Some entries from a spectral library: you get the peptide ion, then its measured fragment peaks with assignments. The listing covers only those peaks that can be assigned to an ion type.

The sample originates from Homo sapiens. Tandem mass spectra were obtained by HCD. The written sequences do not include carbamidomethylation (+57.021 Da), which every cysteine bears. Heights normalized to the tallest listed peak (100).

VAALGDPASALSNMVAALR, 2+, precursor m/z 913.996
peak 1300.703 I=100 y13
peak 242.150 I=64 b3
peak 171.112 I=44 b2
peak 1132.613 I=27 y11
peak 861.460 I=27 y8
peak 974.544 I=22 y9
peak 1472.753 I=20 y15
peak 1045.579 I=19 y10
peak 185.128 I=16 AL internal
peak 175.119 I=14 y1
peak 357.177 I=13 ALGD internal
peak 1203.650 I=12 y12
peak 169.097 I=12 PA internal
peak 157.133 I=12 AL-CO internal
peak 286.139 I=11 LGD internal
peak 430.277 I=10 y4
peak 327.238 I=9 a4
peak 143.118 I=9 a2
peak 1415.730 I=8 y14
peak 774.430 I=8 y7
peak 327.167 I=7 PASA internal
peak 527.282 I=6 b6
peak 141.102 I=6 PA-CO internal
peak 650.854 I=6 y13²⁺
peak 529.347 I=6 y5
peak 359.240 I=5 y3
peak 256.128 I=5 PAS internal
peak 288.202 I=5 y2
peak 1283.686 I=5 y13-NH3
peak 313.187 I=5 AALG internal
peak 440.252 I=4 PASAL internal
peak 660.383 I=4 y6
peak 355.233 I=4 b4
peak 1282.693 I=3 y13-H2O
peak 238.119 I=3 PAS-H2O internal
peak 256.166 I=3 AAL internal
peak 201.123 I=3 LS internal
peak 213.088 I=3 DP internal
peak 509.269 I=3 b6-H2O
Assignment confidence: near certain